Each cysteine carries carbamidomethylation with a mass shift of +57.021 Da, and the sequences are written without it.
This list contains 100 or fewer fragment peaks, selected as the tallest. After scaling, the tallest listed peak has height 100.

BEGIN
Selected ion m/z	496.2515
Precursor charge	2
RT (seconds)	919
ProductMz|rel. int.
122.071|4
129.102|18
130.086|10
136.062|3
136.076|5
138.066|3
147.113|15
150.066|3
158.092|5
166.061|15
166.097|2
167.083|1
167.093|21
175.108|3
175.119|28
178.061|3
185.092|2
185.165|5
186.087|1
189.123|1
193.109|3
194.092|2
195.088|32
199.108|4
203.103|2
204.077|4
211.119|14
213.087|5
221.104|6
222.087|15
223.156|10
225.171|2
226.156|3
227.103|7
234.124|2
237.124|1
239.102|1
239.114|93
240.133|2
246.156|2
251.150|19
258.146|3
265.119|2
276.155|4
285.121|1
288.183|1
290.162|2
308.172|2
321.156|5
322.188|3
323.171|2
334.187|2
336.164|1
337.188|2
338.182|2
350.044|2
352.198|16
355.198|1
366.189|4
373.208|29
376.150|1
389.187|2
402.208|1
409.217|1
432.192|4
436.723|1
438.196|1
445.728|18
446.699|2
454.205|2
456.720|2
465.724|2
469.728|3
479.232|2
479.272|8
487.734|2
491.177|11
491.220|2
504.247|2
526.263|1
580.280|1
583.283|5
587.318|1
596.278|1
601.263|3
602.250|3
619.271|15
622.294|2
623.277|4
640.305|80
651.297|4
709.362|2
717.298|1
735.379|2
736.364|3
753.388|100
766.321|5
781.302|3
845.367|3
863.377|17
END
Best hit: THLGGSTYR
ID confidence: 99%
Runners-up: none close
Mods: none | Molecular formula: C42H66N14O14 | Calculated mass: 990.4883 Da | Source protein: Acyl-CoA dehydrogenase family member 10 (ACAD10, Q6JQN1) | Position in protein: 35-43 | Specificity: one end was not made by the enzyme
Ion assignments: [(136.076, "Imm-Y"), (158.092, "y1-NH3"), (175.119, "y1"), (211.119, "a2"), (221.104, "b2-H2O"), (223.156, "HL-CO internal"), (237.124, "TY-CO internal"), (239.114, "b2"), (251.150, "HL internal"), (265.119, "TY internal"), (308.172, "HLG internal"), (321.156, "y2-NH3"), (334.187, "b3-H2O"), (338.182, "y2"), (352.198, "b3"), (409.217, "b4"), (436.723, "y8-H2O++"), (445.728, "y8++"), (487.734, "parent-NH3++"), (526.263, "y4"), (583.283, "y5"), (622.294, "y6-H2O"), (623.277, "y6-NH3"), (640.305, "y6"), (735.379, "y7-H2O"), (736.364, "y7-NH3"), (753.388, "y7")]

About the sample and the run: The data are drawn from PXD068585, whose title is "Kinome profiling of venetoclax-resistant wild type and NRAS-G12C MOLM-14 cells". Organism of origin: Homo sapiens. Experimental condition: strain: MOLM-14; material: cells; genotype: NRAS G12C; extract: multiplexed kinase inhibitor bead enrichment. The protein sample was treated with trypsin for digestion. Fragmentation was carried out by HCD, with Q Exactive HF as the instrument.